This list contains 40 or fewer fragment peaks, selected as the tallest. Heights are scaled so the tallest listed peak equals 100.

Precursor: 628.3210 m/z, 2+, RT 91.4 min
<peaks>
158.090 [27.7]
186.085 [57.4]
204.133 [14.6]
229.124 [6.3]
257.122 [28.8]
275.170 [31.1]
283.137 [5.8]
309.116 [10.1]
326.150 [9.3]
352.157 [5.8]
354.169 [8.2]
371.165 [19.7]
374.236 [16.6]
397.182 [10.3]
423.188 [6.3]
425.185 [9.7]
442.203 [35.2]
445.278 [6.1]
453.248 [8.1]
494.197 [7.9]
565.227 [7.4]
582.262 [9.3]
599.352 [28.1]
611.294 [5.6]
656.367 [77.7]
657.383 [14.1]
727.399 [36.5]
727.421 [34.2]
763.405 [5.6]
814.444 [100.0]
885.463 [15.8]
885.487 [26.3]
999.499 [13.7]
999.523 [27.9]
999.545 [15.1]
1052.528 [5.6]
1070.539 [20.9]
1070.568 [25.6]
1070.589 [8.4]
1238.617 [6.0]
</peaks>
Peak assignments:
* 158.090 = a2
* 186.085 = b2
* 204.133 = y2
* 257.122 = b3
* 275.170 = y3
* 283.137 = int(AGPG)
* 371.165 = b4
* 374.236 = y4
* 425.185 = b5-NH3
* 442.203 = b5
* 445.278 = y5
* 582.262 = b7-H2O
* 599.352 = y7
* 656.367 = y8
* 727.399 = y9
* 814.444 = y10
* 885.487 = y11
* 999.523 = y12
* 1052.528 = b13
* 1070.568 = y13
Top hit: [Carbamidomethyl]-GAANASAGPGAVAGK
Conf.: 0.70

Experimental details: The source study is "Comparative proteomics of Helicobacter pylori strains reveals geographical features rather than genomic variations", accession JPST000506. Recorded for this sample: organism: Helicobacter pylori. The protease used was trypsin.